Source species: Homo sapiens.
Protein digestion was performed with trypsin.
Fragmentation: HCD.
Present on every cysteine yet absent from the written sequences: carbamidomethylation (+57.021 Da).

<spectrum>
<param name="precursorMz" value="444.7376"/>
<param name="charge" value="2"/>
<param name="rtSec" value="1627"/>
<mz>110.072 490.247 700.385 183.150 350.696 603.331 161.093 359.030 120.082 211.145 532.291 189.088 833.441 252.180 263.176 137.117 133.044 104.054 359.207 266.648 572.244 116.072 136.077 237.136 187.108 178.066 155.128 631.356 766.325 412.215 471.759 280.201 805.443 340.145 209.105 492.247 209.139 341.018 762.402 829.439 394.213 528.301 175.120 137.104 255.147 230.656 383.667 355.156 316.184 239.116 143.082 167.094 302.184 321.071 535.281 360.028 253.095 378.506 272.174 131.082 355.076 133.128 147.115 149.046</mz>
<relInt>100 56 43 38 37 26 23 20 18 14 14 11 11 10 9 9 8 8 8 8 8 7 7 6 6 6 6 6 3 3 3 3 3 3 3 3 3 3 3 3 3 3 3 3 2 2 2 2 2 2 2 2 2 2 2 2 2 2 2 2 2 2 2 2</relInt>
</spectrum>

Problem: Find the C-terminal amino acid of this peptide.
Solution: The residue is arginine (R).

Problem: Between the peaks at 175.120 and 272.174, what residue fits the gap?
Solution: The spacing comes out at 97.054. That corresponds to proline (P), residue mass 97.053.

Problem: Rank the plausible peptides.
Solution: TSPIMSPR
Conf.: almost certain

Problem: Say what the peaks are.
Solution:
- y1, 175.12
- y2, 272.17
- y3, 359.21
- y4, 490.25
- y5, 603.33
- y6, 700.39
- y6 2+, 350.70
- y7 2+, 394.21
- b2, 189.09
- y2-NH3, 255.15
- a2, 161.09
- imm(M), 104.05

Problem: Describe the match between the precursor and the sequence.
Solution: Compared with the calculated m/z (444.7340), the error amounts to +8.0 ppm.

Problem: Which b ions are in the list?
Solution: b2.

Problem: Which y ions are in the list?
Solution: y1, y2, y3, y4, y5, y6 and y7.